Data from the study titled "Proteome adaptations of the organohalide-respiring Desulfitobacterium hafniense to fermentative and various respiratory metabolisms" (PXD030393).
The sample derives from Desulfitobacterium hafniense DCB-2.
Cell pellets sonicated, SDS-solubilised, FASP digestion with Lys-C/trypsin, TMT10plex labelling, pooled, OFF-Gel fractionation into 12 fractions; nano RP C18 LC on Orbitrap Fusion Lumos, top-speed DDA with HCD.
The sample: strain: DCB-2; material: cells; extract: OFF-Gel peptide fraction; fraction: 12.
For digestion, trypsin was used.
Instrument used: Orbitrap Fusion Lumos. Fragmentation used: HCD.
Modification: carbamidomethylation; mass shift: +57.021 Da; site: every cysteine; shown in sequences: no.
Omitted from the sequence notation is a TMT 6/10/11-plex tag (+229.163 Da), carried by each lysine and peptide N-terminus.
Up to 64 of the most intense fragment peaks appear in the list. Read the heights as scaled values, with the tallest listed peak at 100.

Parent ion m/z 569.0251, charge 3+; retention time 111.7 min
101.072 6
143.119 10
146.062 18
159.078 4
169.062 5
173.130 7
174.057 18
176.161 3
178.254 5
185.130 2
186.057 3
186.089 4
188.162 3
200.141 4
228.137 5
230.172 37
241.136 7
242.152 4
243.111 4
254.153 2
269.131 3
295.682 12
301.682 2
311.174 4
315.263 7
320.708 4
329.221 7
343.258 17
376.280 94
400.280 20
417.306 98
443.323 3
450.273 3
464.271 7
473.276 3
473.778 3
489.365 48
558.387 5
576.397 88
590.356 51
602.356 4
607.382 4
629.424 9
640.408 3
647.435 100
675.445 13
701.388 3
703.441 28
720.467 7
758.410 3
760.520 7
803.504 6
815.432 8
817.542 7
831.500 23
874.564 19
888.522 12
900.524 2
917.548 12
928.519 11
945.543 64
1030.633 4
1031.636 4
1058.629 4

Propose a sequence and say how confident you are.
1. LGW[+3.9949]LQGGIASLK 90%

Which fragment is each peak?
376.28 y1, 489.37 y2, 576.40 y3, 647.44 y4, 760.52 y5, 817.54 y6, 874.56 y7, 343.26 b1, 400.28 b2, 590.36 b3, 703.44 b4, 831.50 b5, 888.52 b6, 945.54 b7, 1058.63 b8, 558.39 y3-H2O, 629.42 y4-H2O, 928.52 b7-NH3, 315.26 a1, 675.45 a4, 803.50 a5, 917.55 a7, 1030.63 a8, 159.08 int. AS, 185.13 int. IA, 186.09 int. QG, 228.14 int. GGI, 242.15 int. LQ, 243.11 int. QGG, 101.07 imm(Q), 230.17 tag ion, 1031.64 a8 isotope

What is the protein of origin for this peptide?
60 kDa chaperonin (Dhaf_0740, B8FW18), residues 367 to 378.

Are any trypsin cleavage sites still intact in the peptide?
None were missed.

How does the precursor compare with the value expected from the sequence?
Since the calculated m/z is 569.0186, the error works out to +11.4 ppm.

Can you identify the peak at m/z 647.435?
The signal at m/z 647.435 corresponds to y4, namely the last 4 residues (ASLK), charge 1+.